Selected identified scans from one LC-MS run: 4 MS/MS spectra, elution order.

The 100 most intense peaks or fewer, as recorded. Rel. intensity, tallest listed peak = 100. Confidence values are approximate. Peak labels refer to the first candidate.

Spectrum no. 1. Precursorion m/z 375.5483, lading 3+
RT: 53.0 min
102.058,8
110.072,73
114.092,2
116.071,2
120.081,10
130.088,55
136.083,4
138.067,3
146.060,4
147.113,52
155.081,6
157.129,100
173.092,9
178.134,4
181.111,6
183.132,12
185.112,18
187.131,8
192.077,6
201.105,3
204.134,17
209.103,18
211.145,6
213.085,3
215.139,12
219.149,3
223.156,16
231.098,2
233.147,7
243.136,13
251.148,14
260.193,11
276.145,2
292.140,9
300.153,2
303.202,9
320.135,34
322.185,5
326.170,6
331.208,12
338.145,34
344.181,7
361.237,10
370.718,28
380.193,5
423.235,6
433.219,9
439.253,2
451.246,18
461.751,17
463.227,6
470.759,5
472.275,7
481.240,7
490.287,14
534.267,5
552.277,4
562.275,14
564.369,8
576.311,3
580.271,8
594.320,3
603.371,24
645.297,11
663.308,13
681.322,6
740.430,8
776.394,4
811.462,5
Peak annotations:
147.113: y1
260.193: y2
490.287: y4
603.371: y5
740.430: y6
370.718: y6(2+)
811.462: y7
470.759: y8(2+)
433.219: b8(2+)
130.088: y1-NH3
472.275: y4-H2O
461.751: y8-H2O(2+)
320.135: int. EAH-H2O
322.185: int. AHI
326.170: int. IET-H2O
338.145: int. EAH
344.181: int. IET
380.193: int. HIE
481.240: int. HIET
110.072: imm H
Proposed peptides:
  AIEAHIETLK | 0.99
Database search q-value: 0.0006
Neutral mass: 1123.623 Da

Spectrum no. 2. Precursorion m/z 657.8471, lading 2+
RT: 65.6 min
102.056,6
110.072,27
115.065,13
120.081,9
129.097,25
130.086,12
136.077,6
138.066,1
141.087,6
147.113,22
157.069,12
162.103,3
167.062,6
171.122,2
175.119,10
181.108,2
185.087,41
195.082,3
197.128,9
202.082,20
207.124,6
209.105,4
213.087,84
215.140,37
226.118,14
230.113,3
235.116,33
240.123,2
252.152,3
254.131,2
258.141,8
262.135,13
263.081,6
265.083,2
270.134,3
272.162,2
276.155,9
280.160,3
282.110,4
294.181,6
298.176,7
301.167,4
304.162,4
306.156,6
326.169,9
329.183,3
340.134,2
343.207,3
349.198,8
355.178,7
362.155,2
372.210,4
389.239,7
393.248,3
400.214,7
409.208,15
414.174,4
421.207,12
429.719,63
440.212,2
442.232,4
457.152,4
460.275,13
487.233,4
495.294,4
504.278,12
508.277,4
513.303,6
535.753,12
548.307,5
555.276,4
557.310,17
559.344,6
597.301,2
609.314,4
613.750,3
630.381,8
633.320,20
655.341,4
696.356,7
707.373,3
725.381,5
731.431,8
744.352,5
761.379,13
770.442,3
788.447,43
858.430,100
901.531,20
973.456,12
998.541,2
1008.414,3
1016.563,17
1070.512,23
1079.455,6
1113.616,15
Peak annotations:
147.113: y1
276.155: y2
389.239: y3
460.275: y4
559.344: y5
630.381: y6
731.431: y7
788.447: y8
901.531: y9
1016.563: y10
1113.616: y11
557.310: y11(2+)
202.082: b2
130.086: y1-NH3
258.141: y2-H2O
372.210: y3-NH3
770.442: y8-H2O
998.541: y10-H2O
548.307: y11-H2O(2+)
282.110: b3-NH3
230.113: int. GTA
272.162: int. IGT
326.169: int. PDI
329.183: int. GTAV
440.212: int. NPDI
555.276: int. PDIGTA
102.056: imm E
Proposed peptides:
  SNPDIGTAVAIEK | 0.99
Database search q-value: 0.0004
Neutral mass: 1313.680 Da

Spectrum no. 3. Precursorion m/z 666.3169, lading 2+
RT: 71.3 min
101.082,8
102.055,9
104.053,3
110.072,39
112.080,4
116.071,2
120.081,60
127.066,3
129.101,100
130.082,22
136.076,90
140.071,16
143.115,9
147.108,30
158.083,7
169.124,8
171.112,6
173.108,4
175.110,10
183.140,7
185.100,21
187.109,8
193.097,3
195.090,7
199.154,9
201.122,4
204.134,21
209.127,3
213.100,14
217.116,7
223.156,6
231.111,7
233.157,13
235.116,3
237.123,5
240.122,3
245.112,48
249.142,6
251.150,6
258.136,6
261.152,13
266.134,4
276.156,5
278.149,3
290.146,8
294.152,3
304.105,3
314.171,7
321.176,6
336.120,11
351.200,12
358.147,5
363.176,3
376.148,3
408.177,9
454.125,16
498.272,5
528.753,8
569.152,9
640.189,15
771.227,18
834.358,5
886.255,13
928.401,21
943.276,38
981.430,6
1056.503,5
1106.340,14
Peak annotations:
204.134: y2
351.200: y3
498.272: y4
928.401: y8
1056.503: y9
528.753: y9(2+)
834.358: b8
981.430: b9
129.101: y1-H2O
187.109: y2-NH3
102.055: imm E
120.081: imm F
Proposed peptides:
  AGFKGEDEFFGK | 0.90
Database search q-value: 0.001
Neutral mass: 1330.619 Da

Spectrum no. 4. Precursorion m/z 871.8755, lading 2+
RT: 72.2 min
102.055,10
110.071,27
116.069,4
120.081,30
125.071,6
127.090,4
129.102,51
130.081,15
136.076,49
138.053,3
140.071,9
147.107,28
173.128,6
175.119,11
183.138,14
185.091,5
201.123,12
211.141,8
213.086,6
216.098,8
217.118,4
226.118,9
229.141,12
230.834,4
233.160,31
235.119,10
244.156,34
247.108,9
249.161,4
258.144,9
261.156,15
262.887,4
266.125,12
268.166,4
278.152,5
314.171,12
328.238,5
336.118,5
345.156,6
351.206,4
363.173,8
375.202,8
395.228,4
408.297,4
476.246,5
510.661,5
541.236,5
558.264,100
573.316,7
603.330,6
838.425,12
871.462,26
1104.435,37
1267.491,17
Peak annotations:
175.119: y1
558.264: y5
1104.435: y10
1267.491: y11
261.156: b2
375.202: b3
476.246: b4
541.236: y5-NH3
233.160: a2
102.055: imm E
120.081: imm F
136.076: imm Y
Proposed peptides:
  IFNTYGENMDPNDGR | 0.90
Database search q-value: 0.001
Neutral mass: 1741.736 Da

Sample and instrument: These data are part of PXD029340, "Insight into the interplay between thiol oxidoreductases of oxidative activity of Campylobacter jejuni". Organism of origin: Campylobacter jejuni subsp. jejuni 81116. Recorded for this sample: strain: 81116; genome: CP000814; material: cells; extract: periplasmic proteins (osmotic shock, TCA precipitation); medium: BHI with 5% fetal bovine serum; time: 16-18 h; setting: microaerobic, 37 °C. The peptides result from digestion with trypsin. Instrument | Q Exactive.